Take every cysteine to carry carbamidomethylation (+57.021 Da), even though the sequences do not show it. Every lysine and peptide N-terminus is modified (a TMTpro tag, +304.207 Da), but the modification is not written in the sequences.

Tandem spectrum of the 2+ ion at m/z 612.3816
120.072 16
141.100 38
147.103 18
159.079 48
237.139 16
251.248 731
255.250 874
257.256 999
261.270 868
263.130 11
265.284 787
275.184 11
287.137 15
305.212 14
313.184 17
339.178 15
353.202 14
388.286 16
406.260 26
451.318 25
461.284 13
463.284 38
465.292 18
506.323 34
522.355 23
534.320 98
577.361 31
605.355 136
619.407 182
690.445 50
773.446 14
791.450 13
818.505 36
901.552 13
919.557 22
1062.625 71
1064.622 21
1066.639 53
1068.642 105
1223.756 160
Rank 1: TGAAPAK
Estimated confidence: 90%
Calculated mass: 1222.7531 Da | Precursor mass error: -3.6 ppm | Backbone bonds with an ion: 6 of 6 | Precursor neutral mass: 1222.749 Da
Ion assignments: y1 at 451.318 | y2 at 522.355 | y3 at 619.407 | y4 at 690.445 | y6 at 818.505 | b1 at 406.260 | b2 at 463.284 | b3 at 534.320 | b4 at 605.355 | b6 at 773.446 | a3 at 506.323 | a4 at 577.361 | precursor at 1223.756 | tag ion at 305.212

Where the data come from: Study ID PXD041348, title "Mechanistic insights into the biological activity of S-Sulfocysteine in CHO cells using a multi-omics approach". Material from Cricetulus griseus was analysed. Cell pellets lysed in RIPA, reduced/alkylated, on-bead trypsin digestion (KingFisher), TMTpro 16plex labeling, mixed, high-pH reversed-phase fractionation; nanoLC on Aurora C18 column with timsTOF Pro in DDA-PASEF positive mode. Sample conditions: run type: fraction series; strain: CHO-K1 GS; material: cells; extract: tryptic peptides, high pH reversed-phase fraction; fraction: fraction 3. The digest was prepared with trypsin. Instrument used: timsTOF Pro.